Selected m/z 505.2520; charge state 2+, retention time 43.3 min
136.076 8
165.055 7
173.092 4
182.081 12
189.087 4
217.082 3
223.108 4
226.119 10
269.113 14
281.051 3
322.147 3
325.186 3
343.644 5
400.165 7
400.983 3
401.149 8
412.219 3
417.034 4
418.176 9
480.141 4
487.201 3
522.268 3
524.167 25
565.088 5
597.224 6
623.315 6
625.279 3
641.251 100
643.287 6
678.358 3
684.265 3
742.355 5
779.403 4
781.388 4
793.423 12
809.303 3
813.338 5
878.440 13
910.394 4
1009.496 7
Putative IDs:
1) SEGLTSPRY | 0.90
Modified residues: none
Chemical formula: C43H68N12O16
Calculated monoisotopic mass: 1008.4876 Da
Precursor error: +1.8 ppm
Share of listed intensity explained: 16%
Cleavages seen: 4 of 8
Measured neutral mass: 1008.489 Da
Residues whose order the peaks leave open: S1-E2, G3-L4, S6-R8
Interpreted peaks: 793.423 y7 | 182.081 y1 | 136.076 imm(Y) | 1009.496 precursor | 623.315 y5 | 189.087 a2 | 522.268 y4 | 217.082 b2

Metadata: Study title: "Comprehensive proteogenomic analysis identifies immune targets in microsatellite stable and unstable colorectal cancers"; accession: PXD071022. Taxonomy: Homo sapiens. Sample details: material: primary tumor tissue (sigmoid colon); clinical group: colon adenocarcinoma; extract: HLA class I peptides (W6/32 immunoprecipitation). Enzyme field: none; sample not digested. Instrument used: Orbitrap Ascend.